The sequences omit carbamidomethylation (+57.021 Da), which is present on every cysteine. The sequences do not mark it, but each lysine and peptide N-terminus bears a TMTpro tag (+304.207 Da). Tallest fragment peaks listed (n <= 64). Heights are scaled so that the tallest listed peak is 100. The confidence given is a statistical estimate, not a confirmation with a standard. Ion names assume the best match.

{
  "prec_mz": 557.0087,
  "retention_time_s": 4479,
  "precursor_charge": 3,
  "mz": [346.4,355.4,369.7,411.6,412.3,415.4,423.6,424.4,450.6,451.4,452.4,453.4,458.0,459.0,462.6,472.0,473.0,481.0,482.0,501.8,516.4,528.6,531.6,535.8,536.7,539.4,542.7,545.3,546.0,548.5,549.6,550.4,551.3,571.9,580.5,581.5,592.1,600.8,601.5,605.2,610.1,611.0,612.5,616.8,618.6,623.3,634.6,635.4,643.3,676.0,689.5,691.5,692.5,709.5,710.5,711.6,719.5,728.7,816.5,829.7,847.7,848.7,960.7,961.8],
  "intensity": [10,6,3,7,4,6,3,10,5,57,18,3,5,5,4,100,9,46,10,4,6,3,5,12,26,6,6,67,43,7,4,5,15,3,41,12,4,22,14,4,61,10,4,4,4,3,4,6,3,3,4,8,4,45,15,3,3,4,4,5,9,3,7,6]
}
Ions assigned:
451.4,y1
580.5,y2
709.5,y3
531.6,b2
618.6,b3
689.5,b4
847.7,b6
424.4,b6^2
960.7,b7
481.0,b7^2
545.3,b8^2
610.1,b9^2
691.5,y3-H2O
472.0,b7-H2O^2
536.7,b8-H2O^2
600.8,b9-H2O^2
551.3,precursor-H2O^3
452.4,y1 isotope
581.5,y2 isotope
710.5,y3 isotope
848.7,b6 isotope
Match: LLSAGTIEEK
Assignment confidence: 99%
Modifications: only the fixed ones; Molecular formula: C62[13C]14H131N13[15N]4O23; Theoretical neutral mass: 1667.9955 Da; Protein match: DNA repair and recombination protein RAD54-like (RAD54L, Q92698); Taxon: Homo sapiens; Neutral mass: 1668.004 Da; Residues whose order the peaks leave open: L1-L2, G5-T6

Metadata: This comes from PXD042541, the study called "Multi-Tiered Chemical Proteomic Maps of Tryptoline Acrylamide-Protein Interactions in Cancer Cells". The sample was prepared from Homo sapiens. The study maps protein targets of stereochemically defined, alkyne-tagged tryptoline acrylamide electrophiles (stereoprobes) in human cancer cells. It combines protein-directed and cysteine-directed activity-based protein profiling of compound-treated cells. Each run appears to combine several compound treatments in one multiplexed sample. Experimental condition: strain: Ramos; material: cells. Digested with trypsin. For these spectra the fragmentation method was CID. Fragments were measured at unit resolution, so match them within 0.5 m/z.